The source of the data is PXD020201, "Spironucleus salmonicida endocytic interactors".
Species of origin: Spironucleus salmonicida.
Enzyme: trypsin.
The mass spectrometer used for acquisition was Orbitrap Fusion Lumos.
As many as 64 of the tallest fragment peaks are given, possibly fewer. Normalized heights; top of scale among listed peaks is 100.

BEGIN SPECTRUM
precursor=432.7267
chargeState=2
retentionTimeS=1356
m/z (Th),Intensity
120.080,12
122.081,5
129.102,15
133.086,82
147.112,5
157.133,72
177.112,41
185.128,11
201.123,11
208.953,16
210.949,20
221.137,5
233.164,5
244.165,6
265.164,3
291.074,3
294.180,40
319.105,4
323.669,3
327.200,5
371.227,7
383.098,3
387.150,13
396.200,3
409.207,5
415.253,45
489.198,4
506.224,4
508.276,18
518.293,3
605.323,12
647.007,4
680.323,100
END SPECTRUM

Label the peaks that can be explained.
147.112 y1
294.180 y2
409.207 y3
508.276 y4
680.323 y6
185.128 b2
129.102 y1-H2O
157.133 a2
387.150 internal GDVD
120.080 immonium F

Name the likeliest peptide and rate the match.
AIGDVDFK
How sure: 99%

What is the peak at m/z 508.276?
m/z 508.276 represents y4, namely the last 4 residues (VDFK), charge 1+.